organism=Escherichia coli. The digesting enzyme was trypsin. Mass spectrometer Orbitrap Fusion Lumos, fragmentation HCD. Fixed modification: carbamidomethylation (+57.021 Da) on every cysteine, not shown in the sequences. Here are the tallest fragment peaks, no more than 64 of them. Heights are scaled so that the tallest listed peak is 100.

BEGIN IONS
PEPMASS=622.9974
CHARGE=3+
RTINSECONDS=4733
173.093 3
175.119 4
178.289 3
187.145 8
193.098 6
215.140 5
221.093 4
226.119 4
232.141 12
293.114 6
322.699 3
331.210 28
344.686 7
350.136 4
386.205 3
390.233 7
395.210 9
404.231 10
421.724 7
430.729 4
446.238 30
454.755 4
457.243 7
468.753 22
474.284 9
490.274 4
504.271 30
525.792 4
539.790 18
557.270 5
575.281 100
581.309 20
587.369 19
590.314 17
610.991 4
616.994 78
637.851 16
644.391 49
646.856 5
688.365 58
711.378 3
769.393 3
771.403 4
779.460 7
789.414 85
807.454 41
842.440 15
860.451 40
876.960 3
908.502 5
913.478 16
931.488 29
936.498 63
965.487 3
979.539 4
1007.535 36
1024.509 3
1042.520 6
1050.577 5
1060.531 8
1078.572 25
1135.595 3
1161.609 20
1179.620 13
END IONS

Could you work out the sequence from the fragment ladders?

At charge 3+, a precursor m/z of 622.9974 gives a neutral mass of 1865.970 Da.

We read the y series from the C-terminus, starting from water plus a proton (19.018):
y1 175.119: +156.101 = R
y2 232.141: +57.022 = G
y3 331.210: +99.069 = V
y4 446.238: +115.028 = D
y5 575.281: +129.043 = E
y6 688.365: +113.084 = L/I
y7 789.414: +101.049 = T
y8 860.451: +71.037 = A
y9 931.488: +71.037 = A
y10 1060.531: +129.043 = E
The last y ion falls 806.45 short of MH+, which corresponds to a gap, not read here

b series, read from the N-terminus, beginning at a proton (1.007):
b 474.284: +473.277 = a gap, not read here
b 587.369: +113.085 = L/I
b 644.391: +57.022 = G
b 807.454: +163.063 = Y
b 936.498: +129.044 = E
b 1007.535: +71.037 = A
b 1078.572: +71.037 = A
b 1179.620: +101.048 = T

Putting the steps together: [473.277]LGYEAATLEDVGR. This is not a full sequence. L = Leu or Ile.

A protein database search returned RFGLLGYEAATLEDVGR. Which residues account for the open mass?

RFGL accounts for the 473.277 gap (calc. 473.275).
Peptide mass: 1865.964 Da (calculated).

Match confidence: 99%
Fragment annotation:
ion	m/z
int(AT)	173.09
y1+	175.12
int(TL-CO)	187.15
int(GY-CO)	193.10
int(TL)	215.14
int(GY)	221.09
y2+	232.14
int(YE)	293.11
b6++	322.70
y3+	331.21
y6++	344.69
int(GYE)	350.14
y7-H2O++	386.21
y7++	395.21
b7++	404.23
y8-H2O++	421.72
y8++	430.73
y4+	446.24
y9-H2O++	457.24
b8++	468.75
b4+	474.28
b9++	504.27
b10++	539.79
y5-H2O+	557.27
y5+	575.28
b11-H2O++	581.31
b5+	587.37
b11++	590.31
precursor-H2O+++	616.99
b12-H2O++	637.85
b6+	644.39
b12++	646.86
y6+	688.37
b13++	711.38
y7-H2O+	771.40
a7+	779.46
y7+	789.41
b7+	807.45
y8-H2O+	842.44
y8+	860.45
a8+	908.50
y9-H2O+	913.48
y9+	931.49
b8+	936.50
a9+	979.54
b9+	1007.54
y10-H2O+	1042.52
a10+	1050.58
y10+	1060.53
b10+	1078.57
b11-H2O+	1161.61
b11+	1179.62